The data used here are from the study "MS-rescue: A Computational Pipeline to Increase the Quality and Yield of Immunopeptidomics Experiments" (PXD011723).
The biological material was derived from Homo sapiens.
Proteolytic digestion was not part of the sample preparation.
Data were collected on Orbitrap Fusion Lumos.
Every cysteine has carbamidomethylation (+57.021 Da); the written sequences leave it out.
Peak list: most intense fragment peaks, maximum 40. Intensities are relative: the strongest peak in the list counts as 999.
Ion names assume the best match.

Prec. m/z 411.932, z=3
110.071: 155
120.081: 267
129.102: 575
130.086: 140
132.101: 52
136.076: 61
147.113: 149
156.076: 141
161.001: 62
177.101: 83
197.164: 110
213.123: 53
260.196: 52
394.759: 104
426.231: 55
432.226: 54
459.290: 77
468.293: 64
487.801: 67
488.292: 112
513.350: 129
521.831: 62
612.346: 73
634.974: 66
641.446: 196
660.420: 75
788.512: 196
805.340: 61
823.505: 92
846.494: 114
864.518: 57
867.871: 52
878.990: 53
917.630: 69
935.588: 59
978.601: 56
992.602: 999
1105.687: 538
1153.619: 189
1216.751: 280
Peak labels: 147.113 y_1; 260.196 y_2; 513.350 y_4; 641.446 y_5; 788.512 y_6; 394.759 y_6++; 935.588 y_7; 468.293 y_7++; 992.602 y_8; 1105.687 y_9; 487.801 b_8++; 129.102 y_1-H2O; 130.086 y_1-NH3; 488.292 y_8-NH3++; 120.081 immonium F
Suggested sequence: KIGFFKRPLK
Conf.: 99%
Formula: C61H100N16O11; Calculated monoisotopic mass: 1232.7757 Da; Matched intensity: 62%; Backbone bonds with an ion: 8 of 9; Protein match: Integrin alpha-1 (ITGA1, P56199); Protein positions: 1165-1174; Protein's organism: Homo sapiens; Order not shown by the fragments: R7-P8